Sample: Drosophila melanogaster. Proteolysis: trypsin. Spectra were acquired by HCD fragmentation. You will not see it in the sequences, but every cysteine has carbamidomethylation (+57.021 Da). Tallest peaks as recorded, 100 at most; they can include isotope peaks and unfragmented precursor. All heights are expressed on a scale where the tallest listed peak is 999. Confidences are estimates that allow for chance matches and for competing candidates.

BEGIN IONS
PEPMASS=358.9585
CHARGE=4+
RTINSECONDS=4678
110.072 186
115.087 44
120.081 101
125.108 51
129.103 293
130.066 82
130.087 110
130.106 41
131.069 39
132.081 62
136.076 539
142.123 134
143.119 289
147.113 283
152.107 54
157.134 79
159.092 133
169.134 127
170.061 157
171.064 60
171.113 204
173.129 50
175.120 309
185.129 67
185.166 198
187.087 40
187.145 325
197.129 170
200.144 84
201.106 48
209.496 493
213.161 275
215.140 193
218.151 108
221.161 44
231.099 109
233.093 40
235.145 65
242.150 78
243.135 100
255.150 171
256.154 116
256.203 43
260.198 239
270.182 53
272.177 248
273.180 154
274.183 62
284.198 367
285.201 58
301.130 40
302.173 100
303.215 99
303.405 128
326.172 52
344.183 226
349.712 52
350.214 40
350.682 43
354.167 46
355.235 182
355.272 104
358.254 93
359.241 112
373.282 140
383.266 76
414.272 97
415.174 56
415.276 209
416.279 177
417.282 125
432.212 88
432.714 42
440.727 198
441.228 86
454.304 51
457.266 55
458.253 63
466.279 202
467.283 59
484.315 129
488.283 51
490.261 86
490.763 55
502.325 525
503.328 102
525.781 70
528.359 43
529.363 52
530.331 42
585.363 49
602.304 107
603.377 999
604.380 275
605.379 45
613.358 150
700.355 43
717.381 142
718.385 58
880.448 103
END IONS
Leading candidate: VLAVAVYNHYKR (firm)
Monoisotopic mass: 1431.7987 Da; Bonds covered: 10 of 11; Protein match: Caseinolytic protease chaperone subunit, isoform C (ClpX, A0A0B4LID7); Location: 212-223; Neutral mass: 1431.805 Da; Residues whose order the peaks leave open: V1-L2
Peak assignments: 175.120 = y1, 303.215 = y2, 466.279 = y3, 302.173 = y4++, 717.381 = y5, 880.448 = y6, 440.727 = y6++, 490.261 = y7++, 525.781 = y8++, 213.161 = b2, 284.198 = b3, 383.266 = b4, 454.304 = b5, 700.355 = y5-NH3, 350.682 = y5-NH3++, 432.212 = y6-NH3++, 185.166 = a2, 256.203 = a3, 355.272 = a4, 242.150 = AVA internal, 270.182 = VAV internal, 355.235 = LAVA internal, 415.174 = YNH internal, 110.072 = immonium H, 136.076 = immonium Y, 285.201 = b3 isotope, 432.714 = y6-NH3++ isotope, 441.228 = y6++ isotope, 467.283 = y3 isotope, 490.763 = y7++ isotope, 718.385 = y5 isotope